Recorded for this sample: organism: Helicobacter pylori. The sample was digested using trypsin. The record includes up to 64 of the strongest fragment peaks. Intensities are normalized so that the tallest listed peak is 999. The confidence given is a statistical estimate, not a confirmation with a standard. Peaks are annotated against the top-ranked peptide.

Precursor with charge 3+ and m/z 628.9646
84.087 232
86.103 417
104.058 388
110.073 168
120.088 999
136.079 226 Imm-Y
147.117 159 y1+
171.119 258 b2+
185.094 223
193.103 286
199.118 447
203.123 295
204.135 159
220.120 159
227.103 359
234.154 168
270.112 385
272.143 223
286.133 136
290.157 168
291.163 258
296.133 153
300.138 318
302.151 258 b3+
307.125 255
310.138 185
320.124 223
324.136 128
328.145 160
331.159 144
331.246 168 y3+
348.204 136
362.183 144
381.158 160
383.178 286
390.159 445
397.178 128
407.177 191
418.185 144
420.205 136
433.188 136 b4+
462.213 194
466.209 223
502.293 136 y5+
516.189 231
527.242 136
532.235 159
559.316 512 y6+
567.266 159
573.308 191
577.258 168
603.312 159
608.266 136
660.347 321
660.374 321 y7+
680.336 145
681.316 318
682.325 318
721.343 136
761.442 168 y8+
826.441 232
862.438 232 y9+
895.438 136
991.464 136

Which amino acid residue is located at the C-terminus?
K = lysine.

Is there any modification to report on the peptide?
No.

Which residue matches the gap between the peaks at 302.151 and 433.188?
It works out to 131.037, which fits methionine (M) (residue mass 131.040).

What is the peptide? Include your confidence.
IGMMGYGSPETTTGGNALK
Confidence: 99%